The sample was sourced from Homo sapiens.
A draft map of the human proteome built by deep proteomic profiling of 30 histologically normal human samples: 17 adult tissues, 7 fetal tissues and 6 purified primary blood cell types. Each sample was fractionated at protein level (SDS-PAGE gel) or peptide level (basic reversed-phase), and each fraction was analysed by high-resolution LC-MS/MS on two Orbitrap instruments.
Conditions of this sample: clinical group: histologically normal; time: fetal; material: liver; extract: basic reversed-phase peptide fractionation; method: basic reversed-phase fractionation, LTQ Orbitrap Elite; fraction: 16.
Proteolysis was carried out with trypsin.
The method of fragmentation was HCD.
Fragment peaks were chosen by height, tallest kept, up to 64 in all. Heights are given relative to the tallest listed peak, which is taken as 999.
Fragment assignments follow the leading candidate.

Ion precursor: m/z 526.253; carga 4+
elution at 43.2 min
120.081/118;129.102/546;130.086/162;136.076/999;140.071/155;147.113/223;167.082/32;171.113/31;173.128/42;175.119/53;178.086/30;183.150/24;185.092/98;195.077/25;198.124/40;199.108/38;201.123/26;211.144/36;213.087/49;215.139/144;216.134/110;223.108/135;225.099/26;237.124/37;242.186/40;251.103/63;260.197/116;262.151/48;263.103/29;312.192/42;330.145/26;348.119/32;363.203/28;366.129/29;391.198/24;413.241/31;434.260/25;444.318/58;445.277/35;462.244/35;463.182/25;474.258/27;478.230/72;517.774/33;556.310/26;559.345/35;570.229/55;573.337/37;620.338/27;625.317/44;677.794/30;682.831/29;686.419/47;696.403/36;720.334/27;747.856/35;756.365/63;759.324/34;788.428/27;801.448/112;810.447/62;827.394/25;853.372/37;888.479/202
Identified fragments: y(1) +K 147.113, y(2) +L 260.197, y(4) +AL 444.318, y(5) +D 559.345, y(6) +H 696.403, y(7) +N 810.447, y(8)++ +H 474.258, y(9)++ +S 517.774, y(11)++ +TN 625.317, y(12)++ +D 682.831, y(13)++ +F 756.365, b(2) +[-17.0265]-QT 213.087, b(4) +YS 463.182, b(7) +KFD 853.372, y(1)-H2O 129.102, y(1)-NH3 130.086, y(2)-H2O 242.186, y(13)-NH3++ 747.856, b(2)-H2O 195.077, b(6)-H2O 720.334, a(2) 185.092, SK-H2O internal 198.124, SK internal 216.134, YS-CO internal 223.108, SH internal 225.099, YS internal 251.103, FD internal 263.103, SKF internal 363.203, KFD internal 391.198, DALL internal 413.241, SKFD internal 478.230, F immonium 120.081, Y immonium 136.076
Peptide: [-17.0265]-QTYSKFDTNSHNHDALLK
Probability correct: 99%
Theoretical neutral mass: 2100.9865 Da; Bond coverage: 13 of 17; Order taken from the database: Q1-T2, Y3-S4, T8-N9, A15-L16